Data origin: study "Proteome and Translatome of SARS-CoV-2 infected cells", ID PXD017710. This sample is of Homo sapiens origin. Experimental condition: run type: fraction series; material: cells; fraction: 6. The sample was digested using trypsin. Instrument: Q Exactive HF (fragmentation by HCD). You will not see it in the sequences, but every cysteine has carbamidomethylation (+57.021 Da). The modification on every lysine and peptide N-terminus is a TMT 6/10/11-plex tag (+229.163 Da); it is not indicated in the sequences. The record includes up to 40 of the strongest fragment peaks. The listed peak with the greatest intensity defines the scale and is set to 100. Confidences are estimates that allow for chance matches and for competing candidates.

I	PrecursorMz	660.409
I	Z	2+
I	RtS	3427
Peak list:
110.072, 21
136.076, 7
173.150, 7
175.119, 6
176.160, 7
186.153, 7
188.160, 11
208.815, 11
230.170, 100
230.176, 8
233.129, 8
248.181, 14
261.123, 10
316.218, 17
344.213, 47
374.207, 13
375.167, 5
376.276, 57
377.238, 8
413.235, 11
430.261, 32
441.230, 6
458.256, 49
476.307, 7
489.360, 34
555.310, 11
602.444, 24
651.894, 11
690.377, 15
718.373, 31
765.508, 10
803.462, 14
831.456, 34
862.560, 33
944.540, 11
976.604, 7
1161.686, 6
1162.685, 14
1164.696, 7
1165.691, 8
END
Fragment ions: 376.276 = y1 +K, 489.360 = y2 +I, 602.444 = y3 +L, 765.508 = y4 +Y, 862.560 = y5 +P, 976.604 = y6 +N, 344.213 = b1 +N, 458.256 = b2 +N, 555.310 = b3 +P, 718.373 = b4 +Y, 831.456 = b5 +L, 944.540 = b6 +I, 441.230 = b2-NH3, 316.218 = a1, 430.261 = a2, 690.377 = a4, 803.462 = a5, 651.894 = prec-NH3²⁺, 233.129 = int PY-CO, 261.123 = int PY, 374.207 = int PYL, 375.167 = int NPY, 136.076 = immonium Y, 230.170 = tag ion
Candidate sequences:
* NNPYLIK: 0.99
PTMs: only the fixed ones
Formula: C56[13C]8H104N12[15N]2O15
Share of listed intensity explained: 79%
Bonds covered: 6 of 6
Protein: Protein VAC14 homolog (VAC14, Q08AM6)
Measured neutral mass: 1318.803 Da
Residues the ladder does not order: none